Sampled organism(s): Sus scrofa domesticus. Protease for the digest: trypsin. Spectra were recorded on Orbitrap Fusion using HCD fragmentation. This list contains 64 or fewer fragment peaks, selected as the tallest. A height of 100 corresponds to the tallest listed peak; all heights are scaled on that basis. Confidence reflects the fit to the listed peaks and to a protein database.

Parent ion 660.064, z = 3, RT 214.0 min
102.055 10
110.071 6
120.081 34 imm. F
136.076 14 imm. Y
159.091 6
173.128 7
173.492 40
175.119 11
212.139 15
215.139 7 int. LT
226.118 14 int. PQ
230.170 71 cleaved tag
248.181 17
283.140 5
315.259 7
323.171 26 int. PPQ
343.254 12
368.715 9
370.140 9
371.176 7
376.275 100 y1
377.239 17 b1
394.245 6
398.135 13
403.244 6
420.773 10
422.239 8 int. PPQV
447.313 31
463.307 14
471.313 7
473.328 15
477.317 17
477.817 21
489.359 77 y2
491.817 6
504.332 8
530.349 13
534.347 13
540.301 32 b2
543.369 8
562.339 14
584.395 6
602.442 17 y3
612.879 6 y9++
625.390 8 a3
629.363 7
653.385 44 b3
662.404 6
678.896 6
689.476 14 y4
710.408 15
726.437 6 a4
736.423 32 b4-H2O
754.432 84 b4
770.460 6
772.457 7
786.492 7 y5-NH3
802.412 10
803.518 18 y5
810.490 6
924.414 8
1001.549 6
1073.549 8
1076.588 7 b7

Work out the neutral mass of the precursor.
First m/z − 1.00728, then × 3: 1977.170 Da.

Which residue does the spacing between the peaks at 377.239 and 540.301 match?
gap=163.062; residue=tyrosine (Y); residue mass=163.063

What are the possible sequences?
(tmt)-FYLTPPQVNSILK(tmt) [firm, 99%]

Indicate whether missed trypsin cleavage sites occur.
None present.

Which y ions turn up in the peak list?
y1, y2, y3, y4, y5 and y9.

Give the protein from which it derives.
[Pyruvate dehydrogenase [acetyl-transferring]]-phosphatase 1, mitochondrial (PDP1, A0A8D0SUB9), residues 132 to 144.

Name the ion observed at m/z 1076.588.
m/z 1076.588 represents b7, namely the first 7 residues (FYLTPPQ), charge 1+.